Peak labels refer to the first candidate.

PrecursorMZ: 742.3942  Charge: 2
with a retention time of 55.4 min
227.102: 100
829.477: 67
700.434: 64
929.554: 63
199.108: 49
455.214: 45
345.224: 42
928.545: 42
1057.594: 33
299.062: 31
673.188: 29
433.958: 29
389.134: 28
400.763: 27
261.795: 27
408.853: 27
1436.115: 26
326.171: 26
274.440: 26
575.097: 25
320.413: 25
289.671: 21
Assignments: [(345.22, "y_3 +LGR"), (700.43, "y_6 +ILE"), (829.48, "y_7 +E"), (928.55, "y_8 +V"), (1057.59, "y_9 +E"), (326.17, "PEV internal"), (455.21, "PEVE internal")]
Candidate: [Gln->pyro-Glu]-QAFPEVEILELGR
How sure: good, 90%
Lower-ranked matches: none found
Modifications: cyclisation to pyroglutamate on the N-terminus
Molecular formula: C68H106N16O21
Calculated monoisotopic mass: 1482.7718 Da
Explained intensity: 37%
Backbone bonds with an ion: 5 of 12
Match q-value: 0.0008
Protein: Glycosyl transferase (CT2209, Q8KAF3)
Residues: 53-65
Measured neutral mass: 1482.774 Da

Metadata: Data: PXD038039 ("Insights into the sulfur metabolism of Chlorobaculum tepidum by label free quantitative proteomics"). Species of origin: Chlorobaculum tepidum TLS. Recorded for this sample: material: extracellular sulfur globules; time: 40 hours post incubation. Digestion enzyme: trypsin. Fragmentation technique: HCD.